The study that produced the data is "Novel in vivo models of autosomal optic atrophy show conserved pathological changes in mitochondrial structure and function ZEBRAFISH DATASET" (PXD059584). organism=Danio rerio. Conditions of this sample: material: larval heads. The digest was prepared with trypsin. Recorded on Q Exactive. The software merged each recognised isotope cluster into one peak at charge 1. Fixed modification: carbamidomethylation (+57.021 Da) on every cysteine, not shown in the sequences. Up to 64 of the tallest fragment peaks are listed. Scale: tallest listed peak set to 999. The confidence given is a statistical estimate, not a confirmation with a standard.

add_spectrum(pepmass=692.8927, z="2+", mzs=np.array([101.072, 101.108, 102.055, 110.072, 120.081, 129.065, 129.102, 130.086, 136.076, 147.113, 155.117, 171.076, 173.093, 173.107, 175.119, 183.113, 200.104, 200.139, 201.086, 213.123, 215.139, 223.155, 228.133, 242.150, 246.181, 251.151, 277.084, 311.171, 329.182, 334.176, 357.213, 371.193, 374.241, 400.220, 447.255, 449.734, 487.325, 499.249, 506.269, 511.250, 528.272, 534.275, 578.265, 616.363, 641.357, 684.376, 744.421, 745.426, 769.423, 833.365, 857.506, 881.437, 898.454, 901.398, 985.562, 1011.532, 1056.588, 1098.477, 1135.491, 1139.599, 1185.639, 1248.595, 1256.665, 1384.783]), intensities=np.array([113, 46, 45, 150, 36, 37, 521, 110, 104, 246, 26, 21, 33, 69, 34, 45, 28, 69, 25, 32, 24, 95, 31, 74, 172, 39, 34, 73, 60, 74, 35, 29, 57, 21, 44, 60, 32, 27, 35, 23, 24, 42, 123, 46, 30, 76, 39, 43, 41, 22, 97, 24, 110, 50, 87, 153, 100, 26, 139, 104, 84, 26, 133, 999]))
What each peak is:
m/z 147.113: y1
m/z 246.181: y2
m/z 374.241: y3
m/z 487.325: y4
m/z 616.363: y5
m/z 744.421: y6
m/z 857.506: y7
m/z 985.562: y8
m/z 1056.588: y9
m/z 1185.639: y10
m/z 1256.665: y11
m/z 200.139: b2
m/z 329.182: b3
m/z 400.220: b4
m/z 528.272: b5
m/z 641.357: b6
m/z 769.423: b7
m/z 898.454: b8
m/z 449.734: b8++
m/z 1011.532: b9
m/z 506.269: b9++
m/z 1139.599: b10
m/z 129.102: y1-H2O
m/z 130.086: y1-NH3
m/z 357.213: y3-NH3
m/z 183.113: b2-NH3
m/z 311.171: b3-H2O
m/z 511.250: b5-NH3
m/z 881.437: b8-NH3
m/z 101.108: a1
m/z 684.376: precursor-NH3++
m/z 173.093: internal AE-CO
m/z 200.104: internal AQ
m/z 201.086: internal AE
m/z 228.133: internal QV
m/z 242.150: internal QL
m/z 371.193: internal LQE
m/z 499.249: internal QLQE
m/z 101.072: imm. Q
m/z 102.055: imm. E
Call: KAEAQLQELQVK, 99%
Modifications: none
Molecular formula: C60H105N17O20
Calculated monoisotopic mass: 1383.7722 Da
Mass error: -1.0 ppm
Intensity explained: 58%
Bonds covered: 11 of 11
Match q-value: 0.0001
From protein: Myosin-9 isoform X1 (myh9b, A0AC58J082)
Location: 1252-1263
Protein's organism: Danio rerio
Precursor neutral mass: 1383.771 Da